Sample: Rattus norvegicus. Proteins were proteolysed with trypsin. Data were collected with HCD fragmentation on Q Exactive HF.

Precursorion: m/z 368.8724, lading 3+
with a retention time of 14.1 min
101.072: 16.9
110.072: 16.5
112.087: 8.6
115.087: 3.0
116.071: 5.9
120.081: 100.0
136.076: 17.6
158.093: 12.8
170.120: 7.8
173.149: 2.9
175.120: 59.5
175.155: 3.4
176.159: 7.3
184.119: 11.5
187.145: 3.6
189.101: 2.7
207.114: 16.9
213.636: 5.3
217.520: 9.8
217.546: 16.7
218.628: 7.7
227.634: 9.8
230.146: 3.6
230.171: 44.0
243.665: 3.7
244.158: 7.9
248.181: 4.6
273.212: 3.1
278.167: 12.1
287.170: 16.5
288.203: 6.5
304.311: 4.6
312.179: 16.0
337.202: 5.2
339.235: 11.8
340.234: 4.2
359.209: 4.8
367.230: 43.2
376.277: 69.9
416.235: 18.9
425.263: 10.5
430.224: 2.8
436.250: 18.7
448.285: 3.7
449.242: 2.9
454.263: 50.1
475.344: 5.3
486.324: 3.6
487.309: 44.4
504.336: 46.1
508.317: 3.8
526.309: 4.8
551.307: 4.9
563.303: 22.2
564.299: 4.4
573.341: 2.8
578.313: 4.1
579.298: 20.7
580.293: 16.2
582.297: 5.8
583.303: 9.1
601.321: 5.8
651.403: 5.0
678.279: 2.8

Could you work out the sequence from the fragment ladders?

Precursor m/z 368.8724 at 3+ works out to 1103.595 Da neutral mass.

From the C-terminus, the y series, with water plus one proton (19.018) as its origin:
y1 175.120: +156.102 = R
y2 312.179: +137.059 = H
y3 425.263: +113.084 = L/I
y4 526.309: +101.046 = T
What remains between the final y ion and the whole peptide (MH+)? 578.29 = tentatively W + Y, after taking off the terminal +229.16, order unknown

b ladder as read from the N-terminus, with a proton (1.007) as the base:
b1 359.209: +358.202 = E with the terminal +229.16
b2 416.235: +57.026 = G
b3 579.298: +163.063 = Y

Answer: the peptide is [TMT6plex]-EGYTLHR, with calculated mass 1103.593 Da. The masses do not tell L from I, so that choice is not read from the ladders.

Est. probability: 95%
Annotated peaks: immonium H = 110.072; immonium R-NH3 = 112.087; immonium Y = 136.076; y1-NH3 = 158.093; y1 = 175.120; cleaved tag = 230.171; y2 = 312.179; b1 = 359.209; b2 = 416.235; y3 = 425.263; y4 = 526.309; a3 = 551.307; b3 = 579.298